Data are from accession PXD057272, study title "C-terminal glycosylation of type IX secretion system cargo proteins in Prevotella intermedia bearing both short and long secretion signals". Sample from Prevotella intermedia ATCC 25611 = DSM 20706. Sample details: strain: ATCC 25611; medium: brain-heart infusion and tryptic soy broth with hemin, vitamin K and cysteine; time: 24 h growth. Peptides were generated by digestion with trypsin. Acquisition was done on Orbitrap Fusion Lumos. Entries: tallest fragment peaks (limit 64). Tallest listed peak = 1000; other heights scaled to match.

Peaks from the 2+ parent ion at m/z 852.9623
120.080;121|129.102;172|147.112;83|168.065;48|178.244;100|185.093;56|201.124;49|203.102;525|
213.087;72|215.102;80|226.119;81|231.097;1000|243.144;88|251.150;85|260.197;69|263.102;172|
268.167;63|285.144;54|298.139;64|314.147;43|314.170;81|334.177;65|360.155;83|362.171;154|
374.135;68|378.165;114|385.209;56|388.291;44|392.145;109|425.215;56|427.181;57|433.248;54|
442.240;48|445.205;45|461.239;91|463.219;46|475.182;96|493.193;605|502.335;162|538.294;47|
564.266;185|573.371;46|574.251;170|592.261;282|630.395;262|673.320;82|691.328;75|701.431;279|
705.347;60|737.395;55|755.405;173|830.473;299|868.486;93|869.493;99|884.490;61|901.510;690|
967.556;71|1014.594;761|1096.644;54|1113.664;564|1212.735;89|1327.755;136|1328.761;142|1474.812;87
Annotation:
ion	m/z
b2	231.10
y10	1014.59
y9	901.51
b4	493.19
y11	1113.66
a2	203.10
y8	830.47
b5	592.26
y7	701.43
y6	630.40
a5	564.27
y1-H2O	129.10
int. FD	263.10
b5-H2O	574.25
y4	502.34
int. FDV	362.17
y13 iso1	1328.76
y13	1327.76
Imm-F	120.08
b3	378.17
int. EFD	392.15
b4-H2O	475.18
int. FDVV	461.24
y12	1212.74
int. NK	243.14
b3-H2O	360.16
y1	147.11
b6-H2O	673.32
int. DVV	314.17
int. DV	215.10
b6	691.33
b2-H2O	213.09
y2	260.20
int. EFD-H2O	374.14
y9-NH3	884.49
int. LAEA	385.21
y11-NH3	1096.64
y5	573.37
y3	388.29
int. AGAN	314.15
Match: TEFDVVLAEAGANKLK
Reliability: 99%
Not ruled out: nothing close
Error: +0.4 ppm
Intensity explained: 83%
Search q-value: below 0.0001
Protein: Large ribosomal subunit protein bL12 (rplL, A0A0S3UJD0)
Location: 58-73
Taxon: Prevotella intermedia